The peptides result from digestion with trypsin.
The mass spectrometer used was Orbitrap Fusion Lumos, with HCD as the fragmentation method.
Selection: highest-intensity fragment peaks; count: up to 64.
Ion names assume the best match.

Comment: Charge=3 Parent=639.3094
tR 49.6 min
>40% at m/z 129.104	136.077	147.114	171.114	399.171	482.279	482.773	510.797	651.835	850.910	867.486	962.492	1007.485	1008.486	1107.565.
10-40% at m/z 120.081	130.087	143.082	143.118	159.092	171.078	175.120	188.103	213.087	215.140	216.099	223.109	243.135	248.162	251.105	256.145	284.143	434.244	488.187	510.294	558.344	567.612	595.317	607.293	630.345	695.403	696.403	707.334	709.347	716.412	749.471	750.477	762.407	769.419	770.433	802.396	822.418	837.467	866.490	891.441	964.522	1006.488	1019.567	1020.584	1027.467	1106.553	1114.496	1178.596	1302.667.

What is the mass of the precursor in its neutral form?
That works out to 1914.906 Da: (m/z − 1.00728) × 3.

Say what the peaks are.
129.104	y1-H2O
130.087	y1-NH3
147.114	y1
159.092	immonium W
188.103	a2
216.099	b2
248.162	y2
399.171	internal PWD
567.612	y15^3
651.835	y12^2
709.347	y13^2
762.407	y7
802.396	y14^2
850.910	y15^2
891.441	y8
962.492	y9
1007.485	b9-H2O
1302.667	y12

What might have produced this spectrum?
NTPWDPDKAESANELTK [0.99]